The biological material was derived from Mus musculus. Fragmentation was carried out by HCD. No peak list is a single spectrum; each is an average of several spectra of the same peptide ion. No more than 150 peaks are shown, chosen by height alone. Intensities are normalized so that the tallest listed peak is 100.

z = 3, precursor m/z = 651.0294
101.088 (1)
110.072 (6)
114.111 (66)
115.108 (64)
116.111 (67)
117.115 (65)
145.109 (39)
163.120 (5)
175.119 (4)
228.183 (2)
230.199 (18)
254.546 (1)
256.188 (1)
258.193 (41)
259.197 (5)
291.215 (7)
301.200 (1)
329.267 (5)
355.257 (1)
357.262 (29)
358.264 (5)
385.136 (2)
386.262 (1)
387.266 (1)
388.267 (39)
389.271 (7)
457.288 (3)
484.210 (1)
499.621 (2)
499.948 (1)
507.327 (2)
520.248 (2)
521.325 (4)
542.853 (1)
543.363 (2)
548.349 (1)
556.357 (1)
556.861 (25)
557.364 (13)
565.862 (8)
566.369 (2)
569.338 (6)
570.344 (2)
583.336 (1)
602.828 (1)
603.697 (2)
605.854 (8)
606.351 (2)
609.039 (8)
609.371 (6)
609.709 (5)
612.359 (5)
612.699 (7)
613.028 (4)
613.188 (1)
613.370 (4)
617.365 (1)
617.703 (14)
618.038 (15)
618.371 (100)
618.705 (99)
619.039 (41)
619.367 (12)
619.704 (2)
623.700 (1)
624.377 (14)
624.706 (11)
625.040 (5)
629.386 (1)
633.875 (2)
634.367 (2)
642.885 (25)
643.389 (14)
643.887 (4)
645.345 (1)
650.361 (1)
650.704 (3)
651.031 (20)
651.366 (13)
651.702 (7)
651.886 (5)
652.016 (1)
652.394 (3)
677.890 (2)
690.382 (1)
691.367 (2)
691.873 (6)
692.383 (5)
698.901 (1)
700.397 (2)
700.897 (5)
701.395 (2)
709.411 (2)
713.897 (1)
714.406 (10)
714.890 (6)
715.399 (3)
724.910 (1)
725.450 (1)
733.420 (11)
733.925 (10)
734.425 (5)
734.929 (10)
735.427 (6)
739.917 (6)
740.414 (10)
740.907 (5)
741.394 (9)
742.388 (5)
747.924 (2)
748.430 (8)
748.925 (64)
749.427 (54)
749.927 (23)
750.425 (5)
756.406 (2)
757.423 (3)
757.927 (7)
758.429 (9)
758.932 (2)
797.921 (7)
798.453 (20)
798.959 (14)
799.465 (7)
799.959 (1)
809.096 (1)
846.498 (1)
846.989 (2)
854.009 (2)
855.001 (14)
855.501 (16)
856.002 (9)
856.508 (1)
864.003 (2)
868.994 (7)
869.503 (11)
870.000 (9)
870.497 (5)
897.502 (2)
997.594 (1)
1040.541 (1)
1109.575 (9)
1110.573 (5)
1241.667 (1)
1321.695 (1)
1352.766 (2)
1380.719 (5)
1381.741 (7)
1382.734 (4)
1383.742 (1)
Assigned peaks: 291.215 y1 +K[+144.1021], 388.267 y2 +P, 605.854 y7²⁺, 691.873 y9²⁺ +GD, 797.921 y11²⁺ +PD, 258.193 b1 +[+144.1021]-L, 357.262 b2 +V, 569.338 b4 +PD, 741.394 b6 +GD, 698.901 b10²⁺, 457.288 y3-H3PO4, 507.327 y6-H3PO4²⁺, 556.861 y7-H3PO4²⁺, 642.885 y9-H3PO4²⁺, 700.397 y10-H3PO4²⁺, 748.925 y11-H3PO4²⁺, 798.453 y12-H3PO4²⁺, 612.359 b9-NH3²⁺, 733.420 b11-H3PO4²⁺, 230.199 a1, 329.267 a2, 618.371 precursor-H3PO4³⁺, 645.345 precursor-NH3³⁺, 651.031 precursor³⁺, 385.136 internal PDGD, 484.210 internal PDGDV, 557.364 internal K[+144.1021]QR, 756.406 internal PDGDVK[+144.1021], 145.109 intact tag, 114.111 reporter ion, 115.108 reporter ion, 116.111 reporter ion, 117.115 reporter ion, 259.197 b1 iso1, 358.264 b2 iso1, 389.271 y2 iso1, 570.344 b4 iso1, 606.351 y7²⁺ iso1, 618.705 precursor-H3PO4³⁺ iso1, 619.039 precursor-H3PO4³⁺ iso2, 619.367 precursor-H3PO4³⁺ iso3, 643.389 y9-H3PO4²⁺ iso1, 643.887 y9-H3PO4²⁺ iso2, 651.366 precursor³⁺ iso1, 651.702 precursor³⁺ iso2, 692.383 y9²⁺ iso1, 733.925 b11-H3PO4²⁺ iso1, 734.425 b11-H3PO4²⁺ iso2, 742.388 b6 iso1, 749.427 y11-H3PO4²⁺ iso1, 749.927 y11-H3PO4²⁺ iso2, 750.425 y11-H3PO4²⁺ iso3, 798.959 y12-H3PO4²⁺ iso1, 799.465 y12-H3PO4²⁺ iso2, 799.959 y12-H3PO4²⁺ iso3
Rank 1: [+144.1021]-LVPDGDVK[+144.1021]QRS[+79.9663]PK[+144.1021]
Match confidence: 99%
Alternatives: n/a
Monoisotopic mass: 1950.0665 Da
Explained intensity: 74%
Stretches of unproven order: P3-D4, G5-D6, V7-R10